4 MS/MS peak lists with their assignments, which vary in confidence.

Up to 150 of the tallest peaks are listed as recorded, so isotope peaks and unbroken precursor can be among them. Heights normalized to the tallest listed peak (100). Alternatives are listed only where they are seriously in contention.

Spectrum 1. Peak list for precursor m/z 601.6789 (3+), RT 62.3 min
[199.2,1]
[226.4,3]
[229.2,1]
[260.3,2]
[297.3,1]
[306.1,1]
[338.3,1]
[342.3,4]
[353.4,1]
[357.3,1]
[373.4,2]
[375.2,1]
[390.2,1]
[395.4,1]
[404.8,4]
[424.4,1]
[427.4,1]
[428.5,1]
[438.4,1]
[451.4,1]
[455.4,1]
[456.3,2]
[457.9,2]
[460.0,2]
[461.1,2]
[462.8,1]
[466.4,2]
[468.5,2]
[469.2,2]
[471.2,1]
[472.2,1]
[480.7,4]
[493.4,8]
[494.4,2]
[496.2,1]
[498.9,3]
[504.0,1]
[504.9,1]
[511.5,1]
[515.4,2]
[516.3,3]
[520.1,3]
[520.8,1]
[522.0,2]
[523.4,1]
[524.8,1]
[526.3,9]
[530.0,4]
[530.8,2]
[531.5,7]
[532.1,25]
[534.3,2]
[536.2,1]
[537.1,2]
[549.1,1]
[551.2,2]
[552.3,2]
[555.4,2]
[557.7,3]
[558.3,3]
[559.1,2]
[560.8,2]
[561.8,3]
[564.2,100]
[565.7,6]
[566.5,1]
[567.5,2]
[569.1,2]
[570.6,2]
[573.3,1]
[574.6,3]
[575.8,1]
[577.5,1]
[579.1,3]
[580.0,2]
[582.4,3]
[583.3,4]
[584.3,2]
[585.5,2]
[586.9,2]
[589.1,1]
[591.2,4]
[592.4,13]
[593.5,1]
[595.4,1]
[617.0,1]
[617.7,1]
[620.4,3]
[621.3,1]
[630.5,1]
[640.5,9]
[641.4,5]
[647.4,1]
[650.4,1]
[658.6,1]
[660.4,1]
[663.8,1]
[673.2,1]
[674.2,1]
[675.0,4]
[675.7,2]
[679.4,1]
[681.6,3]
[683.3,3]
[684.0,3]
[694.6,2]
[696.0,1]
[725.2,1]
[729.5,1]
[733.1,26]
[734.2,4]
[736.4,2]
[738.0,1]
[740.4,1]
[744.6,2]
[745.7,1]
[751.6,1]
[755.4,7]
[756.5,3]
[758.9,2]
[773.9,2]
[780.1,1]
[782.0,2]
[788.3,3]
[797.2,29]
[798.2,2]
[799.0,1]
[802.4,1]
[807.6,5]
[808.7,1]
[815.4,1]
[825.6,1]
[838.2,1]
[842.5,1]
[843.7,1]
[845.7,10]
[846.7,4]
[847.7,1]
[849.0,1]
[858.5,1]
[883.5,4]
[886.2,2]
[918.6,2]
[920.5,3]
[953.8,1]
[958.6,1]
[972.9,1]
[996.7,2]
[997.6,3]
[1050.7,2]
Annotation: 564.2 = y14^3+ | 797.2 = y13^2+ | 733.1 = y12^2+ | 532.1 = y13^3+ | 845.7 = y14^2+ | 640.5 = y5 | 493.4 = y4 | 755.4 = y6 | 641.4 = y5 M+1 | 807.6 = b7 | 883.5 = y7 | 756.5 = y6 M+1 | 498.9 = y8^2+ | 694.6 = b6 | 494.4 = y4 M+1 | 808.7 = b7 M+1
Leading candidate: IPKVQKLLQDFFNGR
Reliability: confident
Mods: none; Elemental formula: C84H135N23O21; Precursor mass error: -3.0 ppm; Source protein: Heat shock 70 kDa protein 1A (HSPA1A, P0DMV8); Location: 343-357; Measured neutral mass: 1802.015 Da

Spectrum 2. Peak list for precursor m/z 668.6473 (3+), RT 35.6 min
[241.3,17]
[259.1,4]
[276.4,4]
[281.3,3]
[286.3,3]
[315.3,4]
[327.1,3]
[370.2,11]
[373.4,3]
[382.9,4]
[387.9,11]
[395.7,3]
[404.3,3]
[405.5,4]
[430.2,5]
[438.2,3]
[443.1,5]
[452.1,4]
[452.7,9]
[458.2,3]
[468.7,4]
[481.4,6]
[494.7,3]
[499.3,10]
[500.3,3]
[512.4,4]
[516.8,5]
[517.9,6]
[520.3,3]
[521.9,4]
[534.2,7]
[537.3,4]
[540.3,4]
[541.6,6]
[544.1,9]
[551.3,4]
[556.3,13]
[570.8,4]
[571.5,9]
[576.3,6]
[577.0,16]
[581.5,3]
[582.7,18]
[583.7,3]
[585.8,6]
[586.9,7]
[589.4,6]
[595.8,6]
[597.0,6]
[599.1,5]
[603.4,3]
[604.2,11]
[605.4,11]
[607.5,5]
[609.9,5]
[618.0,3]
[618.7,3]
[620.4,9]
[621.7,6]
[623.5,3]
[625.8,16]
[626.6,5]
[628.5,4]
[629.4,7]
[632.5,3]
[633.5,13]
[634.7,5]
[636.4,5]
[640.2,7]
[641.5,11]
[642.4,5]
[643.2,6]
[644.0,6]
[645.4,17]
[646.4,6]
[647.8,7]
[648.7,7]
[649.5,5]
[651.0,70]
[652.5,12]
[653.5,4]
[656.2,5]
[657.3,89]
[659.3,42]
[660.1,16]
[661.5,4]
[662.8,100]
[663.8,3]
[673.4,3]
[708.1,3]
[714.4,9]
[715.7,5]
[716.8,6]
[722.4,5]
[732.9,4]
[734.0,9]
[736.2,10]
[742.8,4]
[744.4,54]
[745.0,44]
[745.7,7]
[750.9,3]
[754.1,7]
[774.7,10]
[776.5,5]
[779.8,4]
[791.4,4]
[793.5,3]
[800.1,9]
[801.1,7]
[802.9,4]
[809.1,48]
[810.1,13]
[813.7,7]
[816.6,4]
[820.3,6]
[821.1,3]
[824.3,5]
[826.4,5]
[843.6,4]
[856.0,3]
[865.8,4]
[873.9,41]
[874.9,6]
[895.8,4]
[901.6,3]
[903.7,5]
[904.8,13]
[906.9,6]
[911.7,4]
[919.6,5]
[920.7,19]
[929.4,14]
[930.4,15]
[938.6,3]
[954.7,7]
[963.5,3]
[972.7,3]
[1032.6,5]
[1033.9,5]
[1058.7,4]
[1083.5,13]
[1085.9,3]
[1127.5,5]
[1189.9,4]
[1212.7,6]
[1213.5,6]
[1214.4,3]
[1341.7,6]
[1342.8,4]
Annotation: 662.8 = p-H2O^3+ | 744.4 = y12^2+ or b12^2+ | 809.1 = y13^2+ | 659.3 = y10^2+ | 873.9 = y14^2+ | 920.7 = b15-H2O^2+ | 582.7 = y14^3+ | 645.4 = y5 | 625.8 = y15^3+ | 556.3 = b5-H2O | 1083.5 = b9-H2O | 370.2 = b3-H2O | 499.3 = y4-H2O or b4-H2O | 646.4 = y5 M+1 | 404.3 = y3
Leading candidate: EEEEGIREEEEQLKEK
Reliability: confident
Mods: none; Elemental formula: C82H134N22O36; Precursor mass error: -6.5 ppm; Source protein: MAX gene-associated protein (MGA, Q8IWI9); Location: 1120-1135; Measured neutral mass: 2002.920 Da

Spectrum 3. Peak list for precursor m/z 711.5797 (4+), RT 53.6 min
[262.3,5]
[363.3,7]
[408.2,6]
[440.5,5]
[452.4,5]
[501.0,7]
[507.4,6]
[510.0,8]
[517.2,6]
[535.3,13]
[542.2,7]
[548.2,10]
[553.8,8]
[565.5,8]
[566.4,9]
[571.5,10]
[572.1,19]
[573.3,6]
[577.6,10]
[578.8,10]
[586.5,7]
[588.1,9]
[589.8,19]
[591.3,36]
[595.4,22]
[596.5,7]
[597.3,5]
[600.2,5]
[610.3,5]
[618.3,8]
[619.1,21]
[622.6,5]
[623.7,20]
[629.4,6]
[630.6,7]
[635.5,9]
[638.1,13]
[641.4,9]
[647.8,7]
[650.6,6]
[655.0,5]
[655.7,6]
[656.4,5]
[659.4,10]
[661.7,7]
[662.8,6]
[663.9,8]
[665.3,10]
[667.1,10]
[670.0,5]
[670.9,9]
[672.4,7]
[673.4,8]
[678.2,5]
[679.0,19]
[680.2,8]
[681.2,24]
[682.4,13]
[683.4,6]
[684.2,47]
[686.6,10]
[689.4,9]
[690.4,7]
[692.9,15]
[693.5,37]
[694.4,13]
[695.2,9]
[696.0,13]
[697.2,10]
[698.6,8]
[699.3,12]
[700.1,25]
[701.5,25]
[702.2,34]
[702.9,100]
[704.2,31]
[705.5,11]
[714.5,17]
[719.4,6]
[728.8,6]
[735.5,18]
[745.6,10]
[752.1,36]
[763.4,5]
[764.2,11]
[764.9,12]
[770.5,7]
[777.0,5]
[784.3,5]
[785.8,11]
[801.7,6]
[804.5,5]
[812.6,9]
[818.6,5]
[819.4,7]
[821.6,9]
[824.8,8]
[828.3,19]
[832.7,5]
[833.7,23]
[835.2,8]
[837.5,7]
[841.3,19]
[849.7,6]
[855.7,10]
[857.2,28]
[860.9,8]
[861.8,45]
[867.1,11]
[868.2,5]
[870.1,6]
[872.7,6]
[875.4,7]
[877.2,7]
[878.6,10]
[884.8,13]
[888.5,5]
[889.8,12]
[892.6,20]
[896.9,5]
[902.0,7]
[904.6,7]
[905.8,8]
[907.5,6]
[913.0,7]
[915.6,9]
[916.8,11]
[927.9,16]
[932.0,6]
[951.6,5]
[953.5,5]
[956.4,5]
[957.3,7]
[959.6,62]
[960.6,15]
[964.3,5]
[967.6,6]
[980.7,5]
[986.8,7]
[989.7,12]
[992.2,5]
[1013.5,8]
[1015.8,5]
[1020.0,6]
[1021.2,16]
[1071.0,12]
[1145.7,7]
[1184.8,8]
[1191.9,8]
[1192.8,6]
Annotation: 861.8 = b25^3+ | 591.3 = y5 | 752.1 = b22^3+ or y15^2+ | 704.2 = y6 | 857.2 = b16^2+ | 892.6 = b17^2+ | 735.5 = b13^2+ | 1021.2 = b20^2+ | 927.9 = b18^2+ | 989.7 = y9 | 785.8 = b14^2+ | 821.6 = b15^2+ | 635.5 = b11^2+ | 670.9 = b12^2+ | 363.3 = y3 | 262.3 = y2
Leading candidate: HM(+15.99)LTHTDSQSDAETAAAAGEVLDLTSR
Reliability: confident
Mods: oxidation on M2; Elemental formula: C115H187N35O47S; Precursor mass error: -5.0 ppm; Source protein: Ras-responsive element-binding protein 1 (RREB1, Q92766); Location: 1264-1290; Measured neutral mass: 2842.290 Da

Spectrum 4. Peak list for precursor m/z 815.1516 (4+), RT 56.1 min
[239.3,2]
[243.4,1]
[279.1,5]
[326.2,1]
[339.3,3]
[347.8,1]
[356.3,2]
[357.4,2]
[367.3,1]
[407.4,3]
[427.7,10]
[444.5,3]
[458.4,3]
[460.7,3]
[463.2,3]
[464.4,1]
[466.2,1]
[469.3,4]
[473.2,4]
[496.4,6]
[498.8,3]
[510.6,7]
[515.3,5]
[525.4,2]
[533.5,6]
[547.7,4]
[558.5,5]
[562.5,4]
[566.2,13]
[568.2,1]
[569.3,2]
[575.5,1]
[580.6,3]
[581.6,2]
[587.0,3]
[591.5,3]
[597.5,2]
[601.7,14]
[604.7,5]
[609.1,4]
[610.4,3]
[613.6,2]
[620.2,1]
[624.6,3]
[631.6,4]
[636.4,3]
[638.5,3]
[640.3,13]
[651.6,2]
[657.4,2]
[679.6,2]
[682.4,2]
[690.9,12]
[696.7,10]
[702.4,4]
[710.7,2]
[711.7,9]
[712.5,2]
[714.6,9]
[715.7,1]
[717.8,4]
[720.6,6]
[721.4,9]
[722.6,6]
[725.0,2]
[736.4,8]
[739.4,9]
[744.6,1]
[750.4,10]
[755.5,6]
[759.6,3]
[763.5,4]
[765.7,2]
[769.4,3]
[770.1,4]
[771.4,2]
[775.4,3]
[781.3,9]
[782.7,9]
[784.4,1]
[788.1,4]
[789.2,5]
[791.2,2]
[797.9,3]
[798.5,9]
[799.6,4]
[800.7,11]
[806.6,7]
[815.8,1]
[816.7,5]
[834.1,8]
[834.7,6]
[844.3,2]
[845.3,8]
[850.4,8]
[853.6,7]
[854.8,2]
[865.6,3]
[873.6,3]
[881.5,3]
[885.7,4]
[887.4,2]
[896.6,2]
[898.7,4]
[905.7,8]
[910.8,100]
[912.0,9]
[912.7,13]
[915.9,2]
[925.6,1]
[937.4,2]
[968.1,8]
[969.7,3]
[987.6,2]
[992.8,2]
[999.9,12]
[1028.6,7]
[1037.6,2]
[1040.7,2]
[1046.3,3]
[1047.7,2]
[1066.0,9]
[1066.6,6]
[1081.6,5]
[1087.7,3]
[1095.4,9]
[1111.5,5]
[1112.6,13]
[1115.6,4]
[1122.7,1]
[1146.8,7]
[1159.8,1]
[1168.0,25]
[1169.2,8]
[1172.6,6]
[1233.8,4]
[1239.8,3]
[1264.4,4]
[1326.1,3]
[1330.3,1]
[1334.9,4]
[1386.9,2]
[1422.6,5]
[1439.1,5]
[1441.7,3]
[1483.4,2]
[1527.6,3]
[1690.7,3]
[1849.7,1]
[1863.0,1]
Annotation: 910.8 = y21^2+ | 1168.0 = y27^2+ or b16 | 782.7 = b11 | 711.7 = b10 | 1066.0 = y25-H2O^2+ | 1439.1 = b19 | 1046.3 = y24^2+ | 458.4 = y4-NH3 | 1326.1 = b18 | 356.3 = b5 | 712.5 = b10 M+1
Leading candidate: AAAAAAAAAAAAASVGGTIPGPGPGGGQGPGEGGEGQTAR
Reliability: tentative
Measured neutral mass: 3256.577 Da

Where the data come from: The sample is from Homo sapiens. enzyme=trypsin. MS instrument: LTQ Orbitrap Velos | fragmentation: CID. The fragment scans are low resolution (about ±0.5 m/z).